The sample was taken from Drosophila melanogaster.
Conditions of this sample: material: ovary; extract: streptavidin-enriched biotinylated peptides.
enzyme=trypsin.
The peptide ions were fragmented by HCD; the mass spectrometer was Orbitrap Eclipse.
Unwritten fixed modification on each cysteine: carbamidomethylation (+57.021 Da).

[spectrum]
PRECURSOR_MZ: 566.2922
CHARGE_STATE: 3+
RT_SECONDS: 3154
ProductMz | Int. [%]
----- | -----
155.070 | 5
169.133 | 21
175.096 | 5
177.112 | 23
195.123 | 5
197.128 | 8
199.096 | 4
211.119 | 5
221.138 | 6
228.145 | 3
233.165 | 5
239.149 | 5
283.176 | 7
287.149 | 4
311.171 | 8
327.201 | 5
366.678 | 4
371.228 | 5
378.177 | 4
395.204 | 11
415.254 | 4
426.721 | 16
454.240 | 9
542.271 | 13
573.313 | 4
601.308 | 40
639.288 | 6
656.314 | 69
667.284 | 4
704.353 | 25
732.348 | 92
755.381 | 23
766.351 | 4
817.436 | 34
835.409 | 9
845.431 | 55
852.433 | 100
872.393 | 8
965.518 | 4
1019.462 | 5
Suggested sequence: ARPEFMLPVNFYGR 0.99
Modified residues: none
Elemental formula: C79H117N21O19S
Theoretical neutral mass: 1695.8555 Da
Precursor mass error: -0.4 ppm
Cleavages seen: 9 of 13
Protein match: Glycogen phosphorylase (Glyp, Q9XTL9)
Protein positions: 193-206
Species: Drosophila melanogaster
Order not shown by the fragments: A1-R2, P3-E4, Y12-R14
Annotation:
m/z 169.133: internal PV-CO
m/z 197.128: internal PV
m/z 211.119: b2-NH3
m/z 228.145: b2
m/z 311.171: internal PVN
m/z 366.678: b6^2
m/z 378.177: y3-NH3
m/z 395.204: y3
m/z 426.721: y7^2
m/z 454.240: b4
m/z 542.271: y4
m/z 573.313: a5
m/z 601.308: b5
m/z 639.288: y5-NH3
m/z 656.314: y5
m/z 704.353: a6
m/z 732.348: b6
m/z 755.381: y6
m/z 817.436: a7
m/z 835.409: y7-NH3
m/z 845.431: b7
m/z 852.433: y7
m/z 965.518: y8